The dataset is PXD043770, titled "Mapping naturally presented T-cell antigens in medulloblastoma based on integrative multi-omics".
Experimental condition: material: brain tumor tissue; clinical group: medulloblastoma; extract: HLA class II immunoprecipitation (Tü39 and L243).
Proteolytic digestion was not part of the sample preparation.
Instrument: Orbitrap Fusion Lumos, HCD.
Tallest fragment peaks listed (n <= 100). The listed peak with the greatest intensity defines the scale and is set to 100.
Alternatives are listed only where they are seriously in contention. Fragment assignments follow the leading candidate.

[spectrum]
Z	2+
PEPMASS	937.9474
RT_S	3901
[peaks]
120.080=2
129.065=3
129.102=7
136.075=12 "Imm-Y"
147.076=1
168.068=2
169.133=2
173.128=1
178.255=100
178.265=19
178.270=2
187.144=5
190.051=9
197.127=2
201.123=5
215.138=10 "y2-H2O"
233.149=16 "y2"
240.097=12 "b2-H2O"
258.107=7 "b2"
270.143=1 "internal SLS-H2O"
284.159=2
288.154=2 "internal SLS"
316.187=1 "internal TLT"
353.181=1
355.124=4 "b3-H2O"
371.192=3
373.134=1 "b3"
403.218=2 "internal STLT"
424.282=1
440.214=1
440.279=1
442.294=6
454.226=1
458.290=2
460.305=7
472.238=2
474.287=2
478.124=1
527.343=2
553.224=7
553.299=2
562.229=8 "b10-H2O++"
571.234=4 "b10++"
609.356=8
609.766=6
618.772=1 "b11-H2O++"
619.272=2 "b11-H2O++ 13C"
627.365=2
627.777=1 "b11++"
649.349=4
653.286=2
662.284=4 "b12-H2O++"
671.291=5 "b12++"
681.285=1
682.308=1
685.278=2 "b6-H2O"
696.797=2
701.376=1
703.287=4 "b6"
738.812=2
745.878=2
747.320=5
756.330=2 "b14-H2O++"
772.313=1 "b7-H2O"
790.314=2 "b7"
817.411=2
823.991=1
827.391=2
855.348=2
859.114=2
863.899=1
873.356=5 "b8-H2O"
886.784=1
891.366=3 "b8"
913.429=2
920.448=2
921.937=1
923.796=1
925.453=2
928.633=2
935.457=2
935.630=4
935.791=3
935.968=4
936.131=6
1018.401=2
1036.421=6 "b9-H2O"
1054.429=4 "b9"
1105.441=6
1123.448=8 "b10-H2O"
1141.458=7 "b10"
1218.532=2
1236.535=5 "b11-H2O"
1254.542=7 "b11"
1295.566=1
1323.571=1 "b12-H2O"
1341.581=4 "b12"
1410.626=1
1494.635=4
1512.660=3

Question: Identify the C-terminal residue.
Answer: Leucine or isoleucine, symbol L/I.

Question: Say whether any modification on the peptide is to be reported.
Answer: Nope.

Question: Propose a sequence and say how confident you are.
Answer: EQDSKDSTYSLSSTLTL - confident

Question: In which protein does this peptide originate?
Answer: Immunoglobulin kappa constant (IGKC, P01834), residues 58 to 74 (shared; other genes: 1).

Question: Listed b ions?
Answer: b2, b3, b6, b7, b8, b9, b10, b11 and b12.

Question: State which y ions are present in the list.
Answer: y2.